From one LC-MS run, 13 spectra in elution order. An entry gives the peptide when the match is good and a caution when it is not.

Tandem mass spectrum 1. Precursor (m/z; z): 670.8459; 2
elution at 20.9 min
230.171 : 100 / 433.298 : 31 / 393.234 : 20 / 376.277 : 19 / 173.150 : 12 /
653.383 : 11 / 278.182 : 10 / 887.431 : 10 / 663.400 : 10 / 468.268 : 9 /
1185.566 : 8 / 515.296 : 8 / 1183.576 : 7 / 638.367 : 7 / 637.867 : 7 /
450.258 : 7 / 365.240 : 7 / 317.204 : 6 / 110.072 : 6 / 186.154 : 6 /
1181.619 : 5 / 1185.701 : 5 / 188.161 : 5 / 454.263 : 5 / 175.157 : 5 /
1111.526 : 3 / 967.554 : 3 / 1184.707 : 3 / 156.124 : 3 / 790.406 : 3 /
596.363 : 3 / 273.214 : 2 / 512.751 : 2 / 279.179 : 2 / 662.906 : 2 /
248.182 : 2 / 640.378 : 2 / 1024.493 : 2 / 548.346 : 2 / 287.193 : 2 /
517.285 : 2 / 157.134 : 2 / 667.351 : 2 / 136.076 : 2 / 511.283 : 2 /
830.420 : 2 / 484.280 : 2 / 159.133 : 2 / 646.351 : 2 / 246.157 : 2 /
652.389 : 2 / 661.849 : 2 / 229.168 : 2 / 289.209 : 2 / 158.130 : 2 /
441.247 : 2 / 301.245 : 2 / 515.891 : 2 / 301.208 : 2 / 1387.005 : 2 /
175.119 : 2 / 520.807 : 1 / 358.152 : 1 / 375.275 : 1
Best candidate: [TMT6plex]-SHGYMC[Carbamidomethyl]K[TMT6plex]
Reliability: 0.75
Identified fragments:
  110.07 imm. H
  136.08 imm. Y
  230.17 intact tag
  289.21 a1
  317.20 b1
  376.28 y1
  454.26 b2
  511.28 b3
  512.75 y6 2+
  661.85 precursor-H2O 2+
  667.35 y3
  830.42 y4
  887.43 y5
  1024.49 y6

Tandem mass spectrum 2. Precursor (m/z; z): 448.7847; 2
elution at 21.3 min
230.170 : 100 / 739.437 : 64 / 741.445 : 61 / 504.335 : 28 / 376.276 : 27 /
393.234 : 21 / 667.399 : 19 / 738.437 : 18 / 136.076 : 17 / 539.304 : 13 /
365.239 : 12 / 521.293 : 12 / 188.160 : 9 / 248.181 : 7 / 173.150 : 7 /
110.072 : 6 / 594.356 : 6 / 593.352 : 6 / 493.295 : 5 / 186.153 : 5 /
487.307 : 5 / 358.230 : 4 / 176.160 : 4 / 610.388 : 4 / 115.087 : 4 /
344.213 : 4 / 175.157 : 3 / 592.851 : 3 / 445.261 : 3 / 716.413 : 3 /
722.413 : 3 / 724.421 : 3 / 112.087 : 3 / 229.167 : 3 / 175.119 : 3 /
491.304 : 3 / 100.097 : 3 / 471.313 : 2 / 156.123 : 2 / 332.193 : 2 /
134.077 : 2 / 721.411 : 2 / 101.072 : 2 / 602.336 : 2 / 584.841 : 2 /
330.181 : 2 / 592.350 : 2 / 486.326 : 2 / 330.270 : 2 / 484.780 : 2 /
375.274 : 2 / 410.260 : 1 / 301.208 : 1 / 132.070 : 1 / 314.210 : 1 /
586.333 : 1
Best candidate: not identified

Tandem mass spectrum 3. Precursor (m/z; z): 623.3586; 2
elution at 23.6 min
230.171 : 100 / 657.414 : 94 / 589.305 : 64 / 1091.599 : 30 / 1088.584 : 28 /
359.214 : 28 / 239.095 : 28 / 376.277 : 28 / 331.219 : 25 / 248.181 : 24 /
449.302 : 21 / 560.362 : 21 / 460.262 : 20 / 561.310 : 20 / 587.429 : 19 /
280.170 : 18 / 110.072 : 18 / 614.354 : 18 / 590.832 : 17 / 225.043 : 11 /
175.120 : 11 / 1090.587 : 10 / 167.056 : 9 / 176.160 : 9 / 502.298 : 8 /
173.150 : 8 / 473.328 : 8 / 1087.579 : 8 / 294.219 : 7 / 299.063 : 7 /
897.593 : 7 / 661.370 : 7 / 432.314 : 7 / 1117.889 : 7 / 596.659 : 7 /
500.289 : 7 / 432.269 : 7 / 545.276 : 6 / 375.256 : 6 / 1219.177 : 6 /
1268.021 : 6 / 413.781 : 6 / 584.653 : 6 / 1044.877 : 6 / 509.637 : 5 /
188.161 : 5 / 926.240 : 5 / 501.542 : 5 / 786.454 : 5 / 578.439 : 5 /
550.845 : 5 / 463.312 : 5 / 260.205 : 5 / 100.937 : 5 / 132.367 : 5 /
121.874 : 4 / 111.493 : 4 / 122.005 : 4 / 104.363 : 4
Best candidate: [TMT6plex]-ETEPPSK[TMT6plex]
Reliability: 0.90
Chemical formula: C49[13C]8H94N10[15N]2O18 | Bonds covered: 6 of 6 | Order taken from the database: none
Identified fragments:
  230.17 intact tag
  331.22 a1
  359.21 b1
  376.28 y1
  432.27 a2
  460.26 b2
  463.31 y2
  560.36 y3
  561.31 a3
  589.31 b3
  614.35 precursor-H2O 2+
  657.41 y4
  786.45 y5

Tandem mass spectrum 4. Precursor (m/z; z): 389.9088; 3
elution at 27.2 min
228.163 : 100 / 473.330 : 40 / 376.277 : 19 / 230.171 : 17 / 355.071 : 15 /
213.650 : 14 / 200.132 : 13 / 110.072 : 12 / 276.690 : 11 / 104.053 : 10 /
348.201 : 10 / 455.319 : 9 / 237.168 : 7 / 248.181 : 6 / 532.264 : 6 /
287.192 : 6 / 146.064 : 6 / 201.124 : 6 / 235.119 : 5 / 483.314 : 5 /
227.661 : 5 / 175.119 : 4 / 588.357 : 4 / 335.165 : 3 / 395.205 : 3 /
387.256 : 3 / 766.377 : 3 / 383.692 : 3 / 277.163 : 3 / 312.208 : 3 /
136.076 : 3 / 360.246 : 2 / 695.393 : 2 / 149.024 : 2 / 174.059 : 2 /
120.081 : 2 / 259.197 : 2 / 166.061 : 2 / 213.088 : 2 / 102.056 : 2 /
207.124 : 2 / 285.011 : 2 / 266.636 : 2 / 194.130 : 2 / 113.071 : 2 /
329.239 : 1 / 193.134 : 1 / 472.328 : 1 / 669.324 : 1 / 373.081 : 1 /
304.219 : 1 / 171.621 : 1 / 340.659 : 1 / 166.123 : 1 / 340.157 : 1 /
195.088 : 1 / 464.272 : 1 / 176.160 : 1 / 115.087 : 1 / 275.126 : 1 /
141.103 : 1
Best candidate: unknown

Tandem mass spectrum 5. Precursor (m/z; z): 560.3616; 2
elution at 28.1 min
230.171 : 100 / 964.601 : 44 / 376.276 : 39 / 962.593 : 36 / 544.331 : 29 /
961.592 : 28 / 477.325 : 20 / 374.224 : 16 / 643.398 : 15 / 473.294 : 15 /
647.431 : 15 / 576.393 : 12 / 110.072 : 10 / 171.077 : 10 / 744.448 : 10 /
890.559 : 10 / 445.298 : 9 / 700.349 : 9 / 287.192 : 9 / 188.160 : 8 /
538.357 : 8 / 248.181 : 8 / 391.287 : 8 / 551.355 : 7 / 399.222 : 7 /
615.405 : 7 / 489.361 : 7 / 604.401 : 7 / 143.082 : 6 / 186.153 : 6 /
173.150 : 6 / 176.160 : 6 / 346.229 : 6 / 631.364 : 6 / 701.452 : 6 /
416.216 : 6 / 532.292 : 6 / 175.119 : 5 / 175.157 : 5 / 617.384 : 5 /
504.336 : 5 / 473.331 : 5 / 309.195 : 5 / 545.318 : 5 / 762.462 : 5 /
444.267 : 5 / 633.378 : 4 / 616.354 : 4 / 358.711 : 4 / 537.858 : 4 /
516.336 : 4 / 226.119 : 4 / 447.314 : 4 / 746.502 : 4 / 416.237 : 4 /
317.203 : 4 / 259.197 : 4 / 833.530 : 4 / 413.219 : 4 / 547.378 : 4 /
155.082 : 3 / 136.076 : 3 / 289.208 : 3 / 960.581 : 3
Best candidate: no confident match

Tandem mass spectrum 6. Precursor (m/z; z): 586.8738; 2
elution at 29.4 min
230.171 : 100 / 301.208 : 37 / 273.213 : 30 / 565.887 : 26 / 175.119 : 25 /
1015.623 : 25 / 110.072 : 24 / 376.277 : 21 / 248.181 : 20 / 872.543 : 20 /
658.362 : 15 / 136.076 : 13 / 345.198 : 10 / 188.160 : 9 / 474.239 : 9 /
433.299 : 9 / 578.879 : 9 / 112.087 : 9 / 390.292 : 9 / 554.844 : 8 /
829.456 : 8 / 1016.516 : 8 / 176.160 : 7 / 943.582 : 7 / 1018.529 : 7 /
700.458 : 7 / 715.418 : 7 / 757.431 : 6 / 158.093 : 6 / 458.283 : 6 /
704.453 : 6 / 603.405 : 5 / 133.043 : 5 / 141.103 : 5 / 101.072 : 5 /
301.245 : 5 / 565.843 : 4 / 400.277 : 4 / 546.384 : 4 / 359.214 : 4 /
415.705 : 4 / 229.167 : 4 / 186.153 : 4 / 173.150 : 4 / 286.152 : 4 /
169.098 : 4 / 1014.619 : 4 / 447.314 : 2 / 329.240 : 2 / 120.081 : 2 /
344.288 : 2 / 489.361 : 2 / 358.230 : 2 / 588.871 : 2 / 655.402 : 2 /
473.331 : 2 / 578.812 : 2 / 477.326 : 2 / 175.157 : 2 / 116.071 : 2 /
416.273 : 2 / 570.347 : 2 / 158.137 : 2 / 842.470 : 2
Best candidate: [TMT6plex]-VSGPGVAK[TMT6plex]
Reliability: 0.90
Chemical formula: C47[13C]8H95N11[15N]2O14 | Bonds covered: 7 of 7 | Order taken from the database: none
Identified fragments:
  230.17 intact tag
  301.25 a1
  329.24 b1
  376.28 y1
  416.27 b2
  447.31 y2
  546.38 y3
  570.35 b4
  603.41 y4
  700.46 y5

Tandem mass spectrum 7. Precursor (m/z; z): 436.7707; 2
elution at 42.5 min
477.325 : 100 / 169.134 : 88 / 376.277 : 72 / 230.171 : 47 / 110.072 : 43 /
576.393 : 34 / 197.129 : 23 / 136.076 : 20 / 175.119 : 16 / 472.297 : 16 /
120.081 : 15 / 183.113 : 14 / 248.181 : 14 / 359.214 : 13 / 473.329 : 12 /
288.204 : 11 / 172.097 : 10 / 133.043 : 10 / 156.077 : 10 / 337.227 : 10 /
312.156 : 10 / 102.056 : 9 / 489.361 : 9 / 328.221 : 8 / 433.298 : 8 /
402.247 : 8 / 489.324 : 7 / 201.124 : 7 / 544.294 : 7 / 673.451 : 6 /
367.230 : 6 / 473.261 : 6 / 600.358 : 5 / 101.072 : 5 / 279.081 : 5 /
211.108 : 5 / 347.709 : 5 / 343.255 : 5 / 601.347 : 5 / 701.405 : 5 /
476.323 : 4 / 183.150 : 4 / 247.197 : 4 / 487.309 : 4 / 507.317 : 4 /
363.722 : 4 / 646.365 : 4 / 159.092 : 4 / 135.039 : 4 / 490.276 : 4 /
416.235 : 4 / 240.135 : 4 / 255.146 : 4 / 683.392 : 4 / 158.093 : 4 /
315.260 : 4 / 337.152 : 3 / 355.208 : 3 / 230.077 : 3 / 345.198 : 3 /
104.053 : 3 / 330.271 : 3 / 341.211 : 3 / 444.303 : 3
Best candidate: no reliable match

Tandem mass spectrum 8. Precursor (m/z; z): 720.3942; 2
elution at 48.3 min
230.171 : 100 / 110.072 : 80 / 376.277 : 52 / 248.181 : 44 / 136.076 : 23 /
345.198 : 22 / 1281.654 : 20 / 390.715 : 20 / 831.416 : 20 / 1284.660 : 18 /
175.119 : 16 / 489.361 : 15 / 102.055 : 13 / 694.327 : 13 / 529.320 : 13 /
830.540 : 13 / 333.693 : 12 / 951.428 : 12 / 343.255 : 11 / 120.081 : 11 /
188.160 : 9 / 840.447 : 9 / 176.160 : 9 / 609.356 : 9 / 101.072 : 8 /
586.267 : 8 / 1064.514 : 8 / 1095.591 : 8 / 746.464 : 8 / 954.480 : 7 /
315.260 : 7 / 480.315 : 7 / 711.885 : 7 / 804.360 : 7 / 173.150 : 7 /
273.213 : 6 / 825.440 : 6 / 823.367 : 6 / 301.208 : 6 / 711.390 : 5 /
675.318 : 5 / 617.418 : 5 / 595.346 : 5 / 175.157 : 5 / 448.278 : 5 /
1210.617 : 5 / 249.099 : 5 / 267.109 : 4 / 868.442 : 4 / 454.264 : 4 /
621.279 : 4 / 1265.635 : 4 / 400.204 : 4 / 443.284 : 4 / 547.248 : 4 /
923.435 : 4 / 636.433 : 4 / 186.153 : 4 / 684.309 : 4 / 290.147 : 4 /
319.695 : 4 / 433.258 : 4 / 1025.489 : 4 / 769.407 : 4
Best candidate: [TMT6plex]-DFSDEQLK[TMT6plex]
Reliability: 0.70
Identified fragments:
  101.07 imm. Q
  102.06 imm. E
  120.08 imm. F
  230.17 intact tag
  345.20 b1
  376.28 y1
  489.36 y2
  617.42 y3
  694.33 b4
  711.39 precursor-H2O 2+
  711.89 precursor-NH3 2+
  746.46 y4
  823.37 b5
  923.44 a6
  951.43 b6
  1064.51 b7
  1095.59 y7
Likely interfering peptide: [TMT6plex]-AFFTEEYTQQHQEDR, charge 3, m/z 720.01; its peaks: y1 175.12, y2 290.15, b2 448.28, y4 547.25, b3 595.35, y5 684.31, b5 825.44, b6 954.48

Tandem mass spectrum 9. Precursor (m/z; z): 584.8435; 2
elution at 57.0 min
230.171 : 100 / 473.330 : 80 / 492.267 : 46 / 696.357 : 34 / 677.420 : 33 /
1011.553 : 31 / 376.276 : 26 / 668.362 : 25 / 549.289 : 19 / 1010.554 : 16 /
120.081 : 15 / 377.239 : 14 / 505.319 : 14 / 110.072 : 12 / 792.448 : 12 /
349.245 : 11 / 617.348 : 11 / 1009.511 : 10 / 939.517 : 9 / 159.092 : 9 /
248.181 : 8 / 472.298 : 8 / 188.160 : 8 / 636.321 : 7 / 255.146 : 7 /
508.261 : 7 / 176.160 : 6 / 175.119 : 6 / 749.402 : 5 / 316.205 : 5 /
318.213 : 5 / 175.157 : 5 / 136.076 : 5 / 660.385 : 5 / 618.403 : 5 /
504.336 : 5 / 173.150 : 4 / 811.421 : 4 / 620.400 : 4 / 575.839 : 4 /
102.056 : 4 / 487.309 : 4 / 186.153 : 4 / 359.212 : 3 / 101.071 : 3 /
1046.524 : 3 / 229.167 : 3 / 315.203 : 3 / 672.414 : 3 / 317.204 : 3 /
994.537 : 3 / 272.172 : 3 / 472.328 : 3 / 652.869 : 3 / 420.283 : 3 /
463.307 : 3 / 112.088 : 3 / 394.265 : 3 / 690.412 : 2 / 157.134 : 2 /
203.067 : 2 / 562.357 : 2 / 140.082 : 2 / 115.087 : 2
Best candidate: no peptide assigned

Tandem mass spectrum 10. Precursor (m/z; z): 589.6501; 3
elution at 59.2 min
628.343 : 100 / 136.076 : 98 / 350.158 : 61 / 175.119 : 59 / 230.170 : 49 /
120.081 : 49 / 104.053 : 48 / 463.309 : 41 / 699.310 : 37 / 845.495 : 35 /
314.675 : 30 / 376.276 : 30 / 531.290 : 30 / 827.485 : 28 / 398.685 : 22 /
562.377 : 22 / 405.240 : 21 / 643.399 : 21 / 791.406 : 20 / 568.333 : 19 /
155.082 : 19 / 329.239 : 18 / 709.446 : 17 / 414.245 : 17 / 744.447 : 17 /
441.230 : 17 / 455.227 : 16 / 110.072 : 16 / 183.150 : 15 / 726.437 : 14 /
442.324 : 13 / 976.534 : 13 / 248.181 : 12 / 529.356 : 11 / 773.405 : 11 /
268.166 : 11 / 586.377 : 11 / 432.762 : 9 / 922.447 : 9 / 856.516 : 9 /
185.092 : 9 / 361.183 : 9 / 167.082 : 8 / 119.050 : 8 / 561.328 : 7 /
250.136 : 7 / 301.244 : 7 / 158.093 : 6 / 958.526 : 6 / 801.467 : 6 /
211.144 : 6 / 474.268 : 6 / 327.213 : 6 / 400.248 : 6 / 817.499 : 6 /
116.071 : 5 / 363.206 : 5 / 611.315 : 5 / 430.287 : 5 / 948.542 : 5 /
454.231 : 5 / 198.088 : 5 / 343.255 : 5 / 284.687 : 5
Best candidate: no confident match

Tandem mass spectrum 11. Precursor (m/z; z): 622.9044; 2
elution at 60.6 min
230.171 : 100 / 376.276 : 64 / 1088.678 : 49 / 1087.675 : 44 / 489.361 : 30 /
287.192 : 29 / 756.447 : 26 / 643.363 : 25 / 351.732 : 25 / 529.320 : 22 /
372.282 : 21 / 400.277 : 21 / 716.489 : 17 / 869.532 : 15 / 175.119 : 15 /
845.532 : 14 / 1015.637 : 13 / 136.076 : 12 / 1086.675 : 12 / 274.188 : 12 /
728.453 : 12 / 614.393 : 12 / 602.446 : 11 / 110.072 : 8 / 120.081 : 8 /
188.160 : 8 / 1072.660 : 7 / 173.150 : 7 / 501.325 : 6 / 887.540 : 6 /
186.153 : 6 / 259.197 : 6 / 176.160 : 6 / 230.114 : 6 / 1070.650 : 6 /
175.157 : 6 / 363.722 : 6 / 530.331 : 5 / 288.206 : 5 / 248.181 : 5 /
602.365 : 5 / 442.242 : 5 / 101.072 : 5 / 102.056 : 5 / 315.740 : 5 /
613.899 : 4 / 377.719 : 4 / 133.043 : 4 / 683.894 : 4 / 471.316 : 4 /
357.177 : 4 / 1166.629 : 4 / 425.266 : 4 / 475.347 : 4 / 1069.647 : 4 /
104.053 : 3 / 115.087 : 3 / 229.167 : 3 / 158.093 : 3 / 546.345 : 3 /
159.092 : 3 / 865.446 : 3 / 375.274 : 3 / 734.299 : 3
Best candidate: [TMT6plex]-GIENLLK[TMT6plex]
Reliability: 0.80
Alternative assignments: [TMT6plex]-GLENILK[TMT6plex] (confidence 0.05)
Identified fragments (top candidate):
  102.06 imm. E
  230.17 intact tag
  259.20 a1
  287.19 b1
  357.18 internal IEN
  372.28 a2
  376.28 y1
  400.28 b2
  489.36 y2
  501.33 a3
  529.32 b3
  602.45 y3
  613.90 precursor-H2O 2+
  614.39 precursor-NH3 2+
  643.36 b4
  716.49 y4
  728.45 a5
  756.45 b5
  845.53 y5
  869.53 b6

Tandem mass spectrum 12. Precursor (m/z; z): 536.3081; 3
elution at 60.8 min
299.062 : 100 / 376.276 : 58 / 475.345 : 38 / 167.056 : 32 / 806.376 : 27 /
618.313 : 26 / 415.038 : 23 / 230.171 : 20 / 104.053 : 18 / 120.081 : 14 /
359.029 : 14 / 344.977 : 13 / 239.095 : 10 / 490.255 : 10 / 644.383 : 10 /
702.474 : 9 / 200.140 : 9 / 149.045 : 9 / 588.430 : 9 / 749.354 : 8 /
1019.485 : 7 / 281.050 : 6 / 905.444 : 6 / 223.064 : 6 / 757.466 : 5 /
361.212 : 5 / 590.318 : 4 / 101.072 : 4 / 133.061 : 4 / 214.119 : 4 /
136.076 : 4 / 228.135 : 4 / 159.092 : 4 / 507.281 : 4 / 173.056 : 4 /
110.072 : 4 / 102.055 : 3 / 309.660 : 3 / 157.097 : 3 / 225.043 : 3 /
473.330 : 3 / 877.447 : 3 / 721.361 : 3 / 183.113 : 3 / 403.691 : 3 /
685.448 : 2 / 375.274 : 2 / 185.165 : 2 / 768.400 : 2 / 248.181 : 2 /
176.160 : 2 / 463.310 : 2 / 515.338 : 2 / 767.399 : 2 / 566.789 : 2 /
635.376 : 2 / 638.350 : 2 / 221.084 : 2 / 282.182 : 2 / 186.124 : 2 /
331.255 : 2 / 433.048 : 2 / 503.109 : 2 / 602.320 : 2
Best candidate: unidentified

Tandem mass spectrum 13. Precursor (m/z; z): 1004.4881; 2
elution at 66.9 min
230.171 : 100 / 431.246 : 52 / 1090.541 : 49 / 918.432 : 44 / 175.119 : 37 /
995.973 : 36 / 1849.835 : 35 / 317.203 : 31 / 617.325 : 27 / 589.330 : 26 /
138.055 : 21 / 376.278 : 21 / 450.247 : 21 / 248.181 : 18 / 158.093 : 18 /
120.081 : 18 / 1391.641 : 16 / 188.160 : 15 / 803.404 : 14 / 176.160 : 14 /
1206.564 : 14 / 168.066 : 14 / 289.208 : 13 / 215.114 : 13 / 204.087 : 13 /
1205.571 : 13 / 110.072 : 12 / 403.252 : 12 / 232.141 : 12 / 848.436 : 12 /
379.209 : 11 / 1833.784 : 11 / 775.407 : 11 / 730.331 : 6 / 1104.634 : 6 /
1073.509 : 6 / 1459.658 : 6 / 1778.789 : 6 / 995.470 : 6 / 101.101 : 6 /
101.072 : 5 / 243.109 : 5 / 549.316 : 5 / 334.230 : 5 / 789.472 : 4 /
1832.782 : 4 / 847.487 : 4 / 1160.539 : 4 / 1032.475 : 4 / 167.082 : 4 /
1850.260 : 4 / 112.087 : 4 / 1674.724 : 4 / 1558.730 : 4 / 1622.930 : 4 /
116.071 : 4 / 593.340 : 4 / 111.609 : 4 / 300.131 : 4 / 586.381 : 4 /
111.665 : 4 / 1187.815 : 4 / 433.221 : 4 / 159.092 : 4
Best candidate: no reliable match

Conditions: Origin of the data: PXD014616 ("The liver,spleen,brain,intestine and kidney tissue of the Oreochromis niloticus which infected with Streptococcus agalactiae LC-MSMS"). The analysed material came from Oreochromis niloticus niloticus. Experimental condition: fraction: 5. Enzymatic digestion was performed using trypsin. Instrument = Q Exactive; fragmentation = HCD.